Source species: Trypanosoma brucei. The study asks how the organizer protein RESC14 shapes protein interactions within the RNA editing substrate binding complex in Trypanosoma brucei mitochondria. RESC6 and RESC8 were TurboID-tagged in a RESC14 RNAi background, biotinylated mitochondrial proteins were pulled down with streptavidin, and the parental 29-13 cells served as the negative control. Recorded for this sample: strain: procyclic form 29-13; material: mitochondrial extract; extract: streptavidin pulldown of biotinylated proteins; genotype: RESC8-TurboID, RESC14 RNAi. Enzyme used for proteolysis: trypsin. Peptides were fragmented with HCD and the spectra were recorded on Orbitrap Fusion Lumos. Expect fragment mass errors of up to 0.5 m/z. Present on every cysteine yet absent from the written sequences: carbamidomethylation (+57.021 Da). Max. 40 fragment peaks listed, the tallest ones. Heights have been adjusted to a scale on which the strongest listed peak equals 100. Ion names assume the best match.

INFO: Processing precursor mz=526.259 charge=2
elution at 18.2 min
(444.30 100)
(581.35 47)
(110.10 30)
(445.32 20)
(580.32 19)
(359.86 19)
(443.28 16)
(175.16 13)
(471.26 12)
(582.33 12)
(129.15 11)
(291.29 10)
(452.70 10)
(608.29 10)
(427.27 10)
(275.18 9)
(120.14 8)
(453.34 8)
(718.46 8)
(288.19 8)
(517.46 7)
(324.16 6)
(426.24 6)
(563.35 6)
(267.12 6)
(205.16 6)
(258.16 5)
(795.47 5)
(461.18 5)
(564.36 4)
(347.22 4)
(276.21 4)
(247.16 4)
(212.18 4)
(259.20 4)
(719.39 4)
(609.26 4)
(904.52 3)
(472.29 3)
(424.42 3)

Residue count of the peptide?
It contains 9 residues.

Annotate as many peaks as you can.
175.16	y1
276.21	y2
347.22	y3
444.30	y4
581.35	y5
291.29	y5 2+
718.46	y6
359.86	y6 2+
424.42	y7 2+
904.52	y8
452.70	y8 2+
205.16	b2
471.26	b4
608.29	b5
258.16	y2-H2O
426.24	y4-H2O
427.27	y4-NH3
563.35	y5-H2O
443.28	a4
580.32	a5
517.46	parent-H2O 2+
110.10	imm(H)
445.32	y4 isotope
472.29	b4 isotope
582.33	y5 isotope
609.26	b5 isotope
719.39	y6 isotope

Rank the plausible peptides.
FGEHHPATR
Est. probability: 99%

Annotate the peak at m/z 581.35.
The annotation at m/z 581.35 is y5, which stands for the last 5 residues (HPATR), charge 1+.